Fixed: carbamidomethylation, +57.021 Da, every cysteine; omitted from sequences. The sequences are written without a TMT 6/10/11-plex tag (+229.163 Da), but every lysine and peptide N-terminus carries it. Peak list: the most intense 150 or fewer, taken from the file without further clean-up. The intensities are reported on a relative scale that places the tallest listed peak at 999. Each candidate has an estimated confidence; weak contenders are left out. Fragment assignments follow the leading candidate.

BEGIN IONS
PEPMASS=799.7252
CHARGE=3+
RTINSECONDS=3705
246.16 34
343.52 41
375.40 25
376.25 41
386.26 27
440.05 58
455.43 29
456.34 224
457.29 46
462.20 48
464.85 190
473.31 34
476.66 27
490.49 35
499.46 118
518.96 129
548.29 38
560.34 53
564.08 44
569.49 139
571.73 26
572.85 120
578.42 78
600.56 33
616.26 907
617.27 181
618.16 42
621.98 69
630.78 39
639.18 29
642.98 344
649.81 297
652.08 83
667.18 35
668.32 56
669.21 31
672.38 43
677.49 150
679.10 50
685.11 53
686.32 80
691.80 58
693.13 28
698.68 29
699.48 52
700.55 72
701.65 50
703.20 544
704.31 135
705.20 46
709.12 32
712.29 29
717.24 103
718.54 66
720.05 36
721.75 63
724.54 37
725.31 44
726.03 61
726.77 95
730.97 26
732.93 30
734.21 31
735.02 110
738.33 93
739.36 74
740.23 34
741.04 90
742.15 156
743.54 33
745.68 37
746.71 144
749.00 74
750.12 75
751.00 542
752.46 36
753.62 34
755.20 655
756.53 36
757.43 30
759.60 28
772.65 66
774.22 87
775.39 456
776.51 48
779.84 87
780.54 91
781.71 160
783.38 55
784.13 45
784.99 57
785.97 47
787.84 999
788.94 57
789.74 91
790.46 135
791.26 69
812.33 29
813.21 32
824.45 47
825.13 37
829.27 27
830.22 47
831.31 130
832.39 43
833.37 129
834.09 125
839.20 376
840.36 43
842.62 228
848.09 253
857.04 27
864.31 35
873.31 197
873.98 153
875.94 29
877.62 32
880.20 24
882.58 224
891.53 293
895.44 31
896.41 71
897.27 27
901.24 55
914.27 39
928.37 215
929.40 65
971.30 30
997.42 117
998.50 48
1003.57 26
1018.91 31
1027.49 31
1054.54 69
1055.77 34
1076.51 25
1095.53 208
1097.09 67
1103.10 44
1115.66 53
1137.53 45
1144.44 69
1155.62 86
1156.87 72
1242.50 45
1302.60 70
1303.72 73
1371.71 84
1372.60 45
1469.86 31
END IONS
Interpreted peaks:
246.16: y2
462.20: y4
616.26: y6
703.20: y7
774.22: y8
831.31: y9
928.37: y10
464.85: y10++
1095.53: y11
1242.50: y12
751.00: y15++
779.84: y16++
456.34: b2
738.33: b5
896.41: b7
1054.54: b9
1155.62: b10
848.09: b15++
891.53: b16++
1144.44: y12-H3PO4
572.85: y12-H3PO4++
873.98: y19-H3PO4++
642.98: b11-H2O++
1371.71: b12-H3PO4
735.02: b13-H3PO4++
842.62: b16-H3PO4++
882.58: b16-H2O++
499.46: y11-H3PO4++ or b8++
652.08: b11++ or y14-H3PO4++
686.32: b12-H3PO4++ or y7-NH3
839.20: b15-H2O++ or b6
997.42: b8 or y11-H3PO4
457.29: b2 13C
617.27: y6 13C
704.31: y7 13C
832.39: y9 13C
897.27: b7 13C
929.40: y10 13C
1372.60: b12-H3PO4 13C
Sequences that fit: {"LIPNATGTGTFS[Phospho]PGASPGSEAR": 0.95}
Calculated monoisotopic mass: 2396.1576 Da
Error: -1.6 ppm
Backbone bonds with an ion: 14 of 21
Protein match: Serine/threonine-protein kinase N1 (PKN1, Q16512)
Protein's organism: Homo sapiens
Precursor neutral mass: 2396.154 Da

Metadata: Biological source: Homo sapiens. The digestion used trypsin. Instrument used: Orbitrap Fusion Lumos. Fragmentation used: CID. Fragments were measured at unit resolution, so match them within 0.5 m/z.